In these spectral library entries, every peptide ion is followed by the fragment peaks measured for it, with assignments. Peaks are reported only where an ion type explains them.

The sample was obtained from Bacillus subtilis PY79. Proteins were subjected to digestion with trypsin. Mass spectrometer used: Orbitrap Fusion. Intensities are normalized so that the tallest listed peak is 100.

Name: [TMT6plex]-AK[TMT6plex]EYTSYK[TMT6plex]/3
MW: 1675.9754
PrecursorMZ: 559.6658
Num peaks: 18
230.171 32 intact tag
301.208 4 b1
376.276 11 y1
539.340 6 y2
626.373 10 y3
727.420 9 y4
759.514 10 a3
787.511 14 b3
890.484 7 y5
922.578 9 a4
950.576 8 b4
1019.528 7 y6
1023.626 5 a5
1051.624 7 b5
1110.658 3 a6
1138.650 8 b6
1376.786 7 y7
1676.986 100 p
Certainty: high

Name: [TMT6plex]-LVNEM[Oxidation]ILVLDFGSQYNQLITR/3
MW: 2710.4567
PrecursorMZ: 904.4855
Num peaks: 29
120.081 9 Imm-F
136.076 5 Imm-Y
175.119 7 y1
230.171 18 intact tag
276.167 11 y2
343.255 8 b1
389.252 7 y3
442.324 14 b2
502.335 6 y4
556.367 14 b3
685.410 40 b4
744.438 10 y6
768.447 19 b5-CH4SO
815.423 6 b5-NH3
832.445 100 b5
881.531 14 b6-CH4SO
907.501 18 y7
917.533 12 a6
945.529 48 b6
994.615 11 b7-CH4SO
1035.558 6 y8
1058.613 21 b7
1093.682 5 b8-CH4SO
1122.591 10 y9
1157.681 7 b8
1179.613 26 y10
1326.679 15 y11
1441.708 8 y12
1554.790 7 y13
Certainty: fairly high

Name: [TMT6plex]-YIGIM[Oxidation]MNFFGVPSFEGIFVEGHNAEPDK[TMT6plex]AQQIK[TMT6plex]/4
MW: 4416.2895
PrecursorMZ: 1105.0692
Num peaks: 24
120.081 35 Imm-F
230.171 36 intact tag
376.277 32 y1
393.235 19 b1
489.361 12 y2
506.319 22 b2
563.341 42 b3
648.430 16 a4
676.425 92 b4
759.462 17 b5-CH4SO
816.516 12 y5
823.460 100 b5
1173.772 41 y6
1385.852 79 y8
1514.884 12 y9
1585.926 16 y10
1699.977 25 y11
1837.034 15 y12
1894.056 24 y13
2005.073 22 y14-H2O
2023.103 22 y14
2122.168 20 y15
2269.230 20 y16
2439.343 32 y18
Certainty: fairly high

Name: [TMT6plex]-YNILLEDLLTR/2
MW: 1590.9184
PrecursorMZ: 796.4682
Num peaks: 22
136.076 20 Imm-Y
175.119 32 y1
230.171 100 intact tag
259.141 12 y2-NH3
358.163 9 internal-LED
365.240 15 a1
393.235 21 b1
479.284 7 a2
502.337 65 y4
507.279 42 b2
592.368 20 a3
617.365 17 y5
620.363 42 b3
733.448 46 b4
846.532 21 b5
859.490 11 y7
972.576 21 y8
975.575 8 b6
1085.660 13 y9
1090.601 71 b7
1199.704 25 y10
1203.685 10 b8
Certainty: high

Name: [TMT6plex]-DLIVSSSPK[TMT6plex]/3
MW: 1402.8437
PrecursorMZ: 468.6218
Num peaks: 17
230.171 23 intact tag
345.198 23 b1
376.277 42 y1
430.288 15 a2
458.283 75 b2
473.330 100 y2
542.352 2 y3-H2O
543.372 15 a3
560.362 9 y3
571.367 98 b3
642.441 3 a4
647.395 7 y4
670.436 22 b4
734.427 9 y5
739.457 11 b5-H2O
757.468 7 b5
826.490 8 b6-H2O
Certainty: high

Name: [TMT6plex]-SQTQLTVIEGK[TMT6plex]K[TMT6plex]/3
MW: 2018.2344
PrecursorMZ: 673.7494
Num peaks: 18
230.171 39 intact tag
317.203 5 b1
376.277 15 y1
445.262 6 b2
546.310 5 b3
787.453 10 b5
790.557 18 y3
870.490 9 b6-H2O
888.501 11 b6
919.600 13 y4
987.569 7 b7
1032.685 17 y5
1100.655 5 b8
1131.753 8 y6
1229.699 4 b9
1232.801 6 y7
1643.978 4 b11
2019.246 100 p
Certainty: high